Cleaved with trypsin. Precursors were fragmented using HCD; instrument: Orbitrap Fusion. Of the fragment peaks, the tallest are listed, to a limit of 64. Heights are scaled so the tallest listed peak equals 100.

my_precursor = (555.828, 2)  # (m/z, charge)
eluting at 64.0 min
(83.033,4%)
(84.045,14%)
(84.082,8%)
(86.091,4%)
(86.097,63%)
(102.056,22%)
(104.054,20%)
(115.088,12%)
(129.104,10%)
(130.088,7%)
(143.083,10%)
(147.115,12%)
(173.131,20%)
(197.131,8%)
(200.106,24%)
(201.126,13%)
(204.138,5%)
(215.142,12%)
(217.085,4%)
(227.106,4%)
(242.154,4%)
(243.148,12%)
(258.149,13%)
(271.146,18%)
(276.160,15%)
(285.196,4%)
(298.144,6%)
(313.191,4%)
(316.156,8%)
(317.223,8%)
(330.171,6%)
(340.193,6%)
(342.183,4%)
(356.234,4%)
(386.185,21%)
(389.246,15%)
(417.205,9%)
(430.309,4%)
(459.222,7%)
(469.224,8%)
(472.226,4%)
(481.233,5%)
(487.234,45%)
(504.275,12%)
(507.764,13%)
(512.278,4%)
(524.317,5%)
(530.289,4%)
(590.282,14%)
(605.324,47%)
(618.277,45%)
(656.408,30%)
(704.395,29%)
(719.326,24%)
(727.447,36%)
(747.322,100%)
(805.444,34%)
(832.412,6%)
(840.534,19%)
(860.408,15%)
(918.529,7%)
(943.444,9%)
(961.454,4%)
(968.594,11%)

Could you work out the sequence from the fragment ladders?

The precursor sits at m/z 555.828 with charge 2+, so the neutral mass is 1109.641 Da.

Stepping through the y ions from the C-terminus, beginning from water plus a proton (19.018):
y1 147.115: +128.097 = K
y2 204.138: +57.023 = G
y3 317.223: +113.085 = L/I
y4 430.309: +113.086 = L/I
y6 656.408: +226.099 = maybe E + P; order not shown
y7 727.447: +71.039 = A
y8 840.534: +113.087 = L/I
y(n) 968.594: +128.060 = maybe Q, or A + G; order not shown
Between the last y ion and the whole peptide (MH+): 142.05 = a mass that would fit A + A

Stepping through the b ions from the N-terminus, beginning from a proton (1.007):
b2 143.083: +142.076 = a mass that would fit A + A
b3 200.106: +57.023 = G
b4 271.146: +71.040 = A

Combined: <142.076>GALA<226.099>LLGK. These steps give only the mass of each gap. Any L could be I.

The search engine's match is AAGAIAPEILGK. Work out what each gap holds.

142.076: AA, 142.074 by calculation
226.099: PE, 226.095 by calculation
The peptide's calculated mass is 1109.644 Da.

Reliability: 0.99
Peak labels:
  84.045 E-H2O immonium
  84.082 K-NH3 immonium
  86.097 L/I immonium
  102.056 E immonium
  115.088 a2
  129.104 y1-H2O
  130.088 y1-NH3
  143.083 b2
  147.115 y1
  200.106 b3
  204.138 y2
  242.154 internal GAI
  243.148 a4
  271.146 b4
  298.144 internal APE
  313.191 internal AGAI
  317.223 y3
  340.193 internal PEI
  430.309 y4
  656.408 y6
  727.447 y7
  840.534 y8
  968.594 y10